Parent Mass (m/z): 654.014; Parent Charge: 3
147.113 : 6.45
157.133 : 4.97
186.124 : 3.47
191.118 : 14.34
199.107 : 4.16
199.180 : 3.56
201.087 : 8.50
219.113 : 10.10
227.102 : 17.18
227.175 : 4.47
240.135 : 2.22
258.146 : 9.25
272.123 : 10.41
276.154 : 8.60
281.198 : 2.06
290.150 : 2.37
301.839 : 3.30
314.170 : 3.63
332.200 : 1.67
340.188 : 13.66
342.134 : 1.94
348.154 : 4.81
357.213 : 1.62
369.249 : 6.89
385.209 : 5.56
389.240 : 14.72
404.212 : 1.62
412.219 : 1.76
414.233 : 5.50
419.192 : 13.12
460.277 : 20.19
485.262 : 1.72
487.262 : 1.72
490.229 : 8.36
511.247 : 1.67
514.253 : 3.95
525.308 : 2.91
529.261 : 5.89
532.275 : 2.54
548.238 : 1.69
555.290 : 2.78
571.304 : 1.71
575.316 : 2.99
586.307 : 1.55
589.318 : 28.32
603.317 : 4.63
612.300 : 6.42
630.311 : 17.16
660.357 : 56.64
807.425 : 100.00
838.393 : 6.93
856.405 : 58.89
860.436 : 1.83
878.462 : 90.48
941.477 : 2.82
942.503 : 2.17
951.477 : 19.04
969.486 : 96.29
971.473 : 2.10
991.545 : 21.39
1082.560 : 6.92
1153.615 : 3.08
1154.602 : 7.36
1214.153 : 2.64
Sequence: GKLDN[Deamidated]TPELIAFAEALEK, 0.99
Modifications: deamidation on N5
Elemental formula: C88H142N20O30
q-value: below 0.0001
Organism: Sordaria macrospora
Observed mass: 1959.020 Da
Matched peaks: 147.113 -> y_1, 186.124 -> b_2, 191.118 -> AF-28 internal, 199.107 -> b_4-17(2+), 199.180 -> LI-28 internal, 201.087 -> AE internal, 219.113 -> AF internal, 227.102 -> PE internal, 227.175 -> LI internal, 258.146 -> y_2-18, 272.123 -> AEA internal, 276.154 -> y_2, 281.198 -> b_3-18, 290.150 -> AFA internal, 314.170 -> EAL internal, 340.188 -> PEL internal, 348.154 -> FAE internal, 357.213 -> KLD internal, 385.209 -> AEAL internal, 389.240 -> y_3, 404.212 -> y_7(2+), 414.233 -> b_4, 419.192 -> AFAE internal, 460.277 -> y_4, 511.247 -> b_5-18, 529.261 -> b_5, 571.304 -> y_5-18, 589.318 -> y_5, 612.300 -> b_6-18, 630.311 -> b_6, 660.357 -> y_6, 807.425 -> y_7, 838.393 -> b_8-18, 856.405 -> b_8, 878.462 -> y_8, 951.477 -> b_9-18, 969.486 -> b_9, 991.545 -> y_9, 1153.615 -> b_11

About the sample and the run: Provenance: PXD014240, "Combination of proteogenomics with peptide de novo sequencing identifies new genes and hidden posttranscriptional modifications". Species sampled: Sordaria macrospora. Recorded for this sample: strain: R19027 (wild type); genotype: wild type; genome: PRJNA391581; material: mycelium; time: 7 days; medium: BMM liquid medium; method: trypsin digestion, pH 8. The sample was digested using trypsin.